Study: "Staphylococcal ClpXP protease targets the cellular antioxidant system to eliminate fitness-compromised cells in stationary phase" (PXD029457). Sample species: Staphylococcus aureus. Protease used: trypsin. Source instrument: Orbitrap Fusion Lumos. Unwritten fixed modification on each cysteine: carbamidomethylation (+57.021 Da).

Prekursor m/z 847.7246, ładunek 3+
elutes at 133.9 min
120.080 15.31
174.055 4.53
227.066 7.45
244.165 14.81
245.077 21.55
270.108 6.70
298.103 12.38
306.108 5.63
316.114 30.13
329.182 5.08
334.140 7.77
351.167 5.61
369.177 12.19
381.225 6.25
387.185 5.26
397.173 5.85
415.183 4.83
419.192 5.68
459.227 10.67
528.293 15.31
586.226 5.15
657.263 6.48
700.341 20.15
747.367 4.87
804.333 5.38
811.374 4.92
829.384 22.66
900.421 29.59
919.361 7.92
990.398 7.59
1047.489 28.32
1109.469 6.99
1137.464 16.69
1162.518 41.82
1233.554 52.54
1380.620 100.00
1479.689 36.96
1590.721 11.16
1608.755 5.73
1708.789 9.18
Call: EDAVW(+3.99)DLTQVFADFAEGDFHPK
Reliability: probable
Not ruled out: nothing close
Mods: oxidation to kynurenine on W5 | Monoisotopic mass: 2540.1496 Da | Precursor mass error: +0.9 ppm | Backbone bonds with an ion: 15 of 21 | From protein: Uncharacterized protein SAV0968 (SAV0968, Q99VC2) | Residues: 21-42 | Species: Staphylococcus aureus | Measured neutral mass: 2540.152 Da | Stretches of unproven order: E1-D2, W5-L7, T8-Q9, G17-D18, P21-K22
Ions assigned: 120.080: imm(F) | 227.066: b2-H2O | 244.165: y2 | 245.077: b2 | 298.103: b3-H2O | 306.108: int W(+3.99)D | 316.114: b3 | 329.182: int TQV | 334.140: int FAD | 381.225: y3 | 387.185: a4 | 397.173: b4-H2O | 415.183: b4 | 419.192: int W(+3.99)DL | 528.293: y4 | 700.341: y6 | 811.374: y7-H2O | 829.384: y7 | 900.421: y8 | 1047.489: y9 | 1162.518: y10 | 1233.554: y11 | 1380.620: y12 | 1479.689: y13 | 1590.721: y14-NH3 | 1708.789: y15